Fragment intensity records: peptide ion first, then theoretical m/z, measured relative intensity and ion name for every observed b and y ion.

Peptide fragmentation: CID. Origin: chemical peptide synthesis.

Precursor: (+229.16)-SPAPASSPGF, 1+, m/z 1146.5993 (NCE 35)
407.19[2] y4
414.26[1] b2
485.29[30] b3
582.34[2] b4
653.38[24] b5
662.31[43] y7
733.35[2] y8
740.41[39] b6
827.45[100] b7
830.40[64] y9
981.52[14] b9

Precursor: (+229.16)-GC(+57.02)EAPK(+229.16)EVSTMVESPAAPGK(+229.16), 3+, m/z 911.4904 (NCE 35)
376.28[13] y1
385.24[2] y6 2+
428.76[1] y7 2+
433.30[4] y2
447.22[2] b2
493.28[1] y8 2+
530.35[84] y3
542.81[2] y9 2+
551.31[5] b6 2+
576.26[13] b3
601.39[19] y4
615.83[22] b7 2+
647.30[10] b4
658.86[1] y11 2+
665.37[20] b8 2+
672.42[9] y5
702.37[5] y12 2+
708.88[21] b9 2+
744.35[4] b5
751.91[6] y13 2+
759.41[25] b10 2+
769.48[68] y6
816.43[16] y14 2+
824.93[56] b11 2+
856.51[32] y7
874.46[76] b12 2+
938.98[95] b13 2+
982.50[100] b14 2+
985.55[24] y8
1031.02[3] b15 2+
1043.58[8] y16 2+
1066.54[31] b16 2+
1079.10[3] y17 2+
1084.62[13] y9
1102.06[55] b17 2+
1143.62[2] y18 2+
1179.10[1] b19 2+
1215.66[4] y10
1230.66[2] b7
1316.71[3] y11
1329.72[1] b8
1403.74[5] y12
1631.85[1] y14
1648.84[2] b11

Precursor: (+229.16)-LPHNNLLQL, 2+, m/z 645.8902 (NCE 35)
260.16[4] y2
343.25[5] b1
346.21[1] b4 2+
373.24[2] y3
403.23[13] b5 2+
459.77[40] b6 2+
516.31[32] b7 2+
577.37[6] b3
580.34[100] b8 2+
691.41[3] b4
805.45[3] b5
918.54[11] b6
948.53[7] y8
1031.62[25] b7

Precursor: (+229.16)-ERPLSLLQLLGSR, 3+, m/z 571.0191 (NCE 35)
175.12[8] y1
258.16[11] b2 2+
262.15[4] y2
273.17[1] y5 2+
319.17[22] y3
359.21[8] b1
363.23[3] b4 2+
406.75[6] b5 2+
432.26[25] y4
450.29[3] y8 2+
463.29[24] b6 2+
493.80[7] y9 2+
515.31[13] b2
519.83[28] b7 2+
545.34[49] y5
583.86[100] b8 2+
598.87[8] y11 2+
612.37[4] b3
640.40[85] b9 2+
673.40[58] y6
676.92[16] y12 2+
696.94[59] b10 2+
725.45[29] b4
768.97[19] b12 2+
786.48[21] y7
812.48[3] b5
899.57[5] y8
925.57[5] b6
986.60[13] y9
1038.65[4] b7
1166.71[3] b8
1196.74[10] y11
1279.79[1] b9

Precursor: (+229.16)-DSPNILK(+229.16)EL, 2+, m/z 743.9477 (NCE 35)
345.20[60] b1
432.23[36] b2
528.34[2] y7 2+
529.28[2] b3
613.88[73] b7 2+
618.40[41] y3
643.32[22] b4
678.40[100] b8 2+
731.49[28] y4
756.41[30] b5
844.57[13] y5
869.49[30] b6
958.61[8] y6
1055.67[69] y7
1142.70[62] y8

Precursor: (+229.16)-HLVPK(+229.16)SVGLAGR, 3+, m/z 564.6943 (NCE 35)
175.12[7] y1
232.14[1] y2
286.68[1] y6 2+
290.19[1] b3 2+
303.18[2] y3
367.23[33] b1
416.26[2] y4
473.28[9] y5
480.31[85] b2
508.82[5] y8 2+
517.35[17] b5 2+
557.35[97] y9 2+
572.35[5] y6
579.38[43] b3
606.88[63] y10 2+
610.40[15] b7 2+
638.91[25] b8 2+
659.38[12] y7
663.43[100] y11 2+
695.45[29] b9 2+
730.97[34] b10 2+
759.48[38] b11 2+
1113.69[17] y9
1212.76[4] y10
1325.85[2] y11

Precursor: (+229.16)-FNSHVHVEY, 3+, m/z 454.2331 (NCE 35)
182.08[22] y1
311.12[3] y2
358.19[5] b4 2+
392.19[2] y6 2+
407.72[2] b5 2+
410.19[2] y3
435.71[5] y7 2+
476.25[46] b6 2+
491.28[2] b2
525.79[32] b7 2+
547.25[1] y4
578.31[2] b3
590.31[100] b8 2+
646.32[3] y5
715.37[2] b4
814.44[7] b5

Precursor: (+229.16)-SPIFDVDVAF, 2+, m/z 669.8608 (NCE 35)
237.12[33] y2
527.34[17] b3
550.29[17] y5
789.43[17] b5
888.50[50] b6
1003.53[100] b7
1102.60[100] b8

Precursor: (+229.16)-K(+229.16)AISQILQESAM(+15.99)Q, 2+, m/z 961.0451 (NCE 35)
294.11[4] y2
452.18[4] y4
550.37[12] b6 2+
581.22[2] y5
587.43[12] b1
606.91[16] b7 2+
658.47[10] b2
670.94[37] b8 2+
709.28[6] y6
735.46[63] b9 2+
771.55[22] b3
778.97[49] b10 2+
814.49[63] b11 2+
822.37[10] y7
858.58[8] b4
888.01[100] b12 2+
935.45[4] y8
986.64[20] b5
1099.72[43] b6
1150.54[4] y10
1212.81[51] b7
1340.87[37] b8
1469.91[27] b9
1556.94[10] b10
1627.98[14] b11

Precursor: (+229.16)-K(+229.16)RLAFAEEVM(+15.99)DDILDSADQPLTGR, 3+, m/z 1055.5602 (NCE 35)
429.23[2] y8 2+
464.33[3] b4 2+
530.26[3] y10 2+
537.86[3] b5 2+
543.32[14] y5
573.38[3] b6 2+
586.80[5] y11 2+
587.43[6] b1
637.90[22] b7 2+
643.34[5] y12 2+
671.38[70] y6
702.42[40] b8 2+
743.53[10] b2
751.96[21] b9 2+
758.37[3] y14 2+
786.41[14] y7
825.48[3] b10 2+
831.89[5] y15 2+
856.61[8] b3
857.45[11] y8
881.42[5] y16 2+
882.99[48] b11 2+
927.65[11] b4
940.50[79] b12 2+
944.48[100] y9
945.94[35] y17 2+
997.05[24] b13 2+
1010.46[13] y18 2+
1045.98[5] y19 2+
1059.51[6] y10
1074.72[3] b5
1111.10[86] b15 2+
1119.52[2] y20 2+
1145.76[8] b6
1155.03[5] y21 2+
1172.59[27] y11
1190.14[6] b17 2+
1211.58[3] y22 2+
1247.65[44] b18 2+
1274.80[6] b7
1285.67[36] y12
1289.63[2] y23 2+
1311.68[16] b19 2+
1360.20[2] b20 2+
1400.70[25] y13
1403.84[5] b8
1416.75[6] b21 2+
1467.27[6] b22 2+
1495.78[11] b23 2+
1502.91[5] b9
1515.73[6] y14
1662.76[3] y15
1761.83[2] y16
1890.88[3] y17

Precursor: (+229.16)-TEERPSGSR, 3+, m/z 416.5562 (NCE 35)
175.12[3] y1
252.13[4] y5 2+
319.17[2] y3
330.18[18] y6 2+
331.22[5] b1
373.21[25] b4 2+
394.70[100] y7 2+
406.20[8] y4
459.23[4] y8 2+
460.26[44] b2
493.76[3] b7 2+
503.26[26] y5
537.27[11] b8 2+
589.30[7] b3